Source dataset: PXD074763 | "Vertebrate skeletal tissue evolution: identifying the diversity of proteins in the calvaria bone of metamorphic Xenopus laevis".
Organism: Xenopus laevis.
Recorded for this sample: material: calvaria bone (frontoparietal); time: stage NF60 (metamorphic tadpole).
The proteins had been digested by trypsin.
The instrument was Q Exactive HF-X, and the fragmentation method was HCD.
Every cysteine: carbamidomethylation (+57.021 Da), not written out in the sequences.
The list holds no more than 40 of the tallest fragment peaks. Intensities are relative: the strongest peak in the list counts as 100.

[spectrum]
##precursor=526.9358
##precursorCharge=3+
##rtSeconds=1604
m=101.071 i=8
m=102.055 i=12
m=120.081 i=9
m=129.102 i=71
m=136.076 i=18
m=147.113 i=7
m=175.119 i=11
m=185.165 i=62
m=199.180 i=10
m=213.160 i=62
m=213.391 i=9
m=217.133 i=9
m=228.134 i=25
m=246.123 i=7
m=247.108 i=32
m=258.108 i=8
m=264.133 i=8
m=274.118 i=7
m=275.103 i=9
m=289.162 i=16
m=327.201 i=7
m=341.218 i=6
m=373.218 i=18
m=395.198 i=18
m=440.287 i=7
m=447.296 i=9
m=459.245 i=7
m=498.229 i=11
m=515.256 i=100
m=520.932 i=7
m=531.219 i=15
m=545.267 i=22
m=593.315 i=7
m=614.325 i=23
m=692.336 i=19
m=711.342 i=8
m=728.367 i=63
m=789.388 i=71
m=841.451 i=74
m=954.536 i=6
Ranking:
#1 QYEQLKPFGDTPR, very strong
Elemental formula: C71H107N19O22; Matched intensity: 29%; Backbone bonds with an ion: 6 of 12; Observed mass: 1577.786 Da
Assigned peaks: [(175.119, "y1"), (373.218, "y3"), (545.267, "y5"), (692.336, "y6"), (789.388, "y7"), (395.198, "y7^2+"), (459.245, "y8^2+"), (274.118, "b2-H2O"), (275.103, "b2-NH3"), (531.219, "b4-H2O"), (101.071, "a1"), (264.133, "a2"), (520.932, "precursor-H2O^3+"), (102.055, "imm(E)"), (120.081, "imm(F)"), (136.076, "imm(Y)")]
Likely interfering peptide: VLLNVPENR [z=2] - b2 213.160, y2 289.162, b4 440.287, y4 515.256, y5 614.325, y6 728.367, y7 841.451, y8 954.536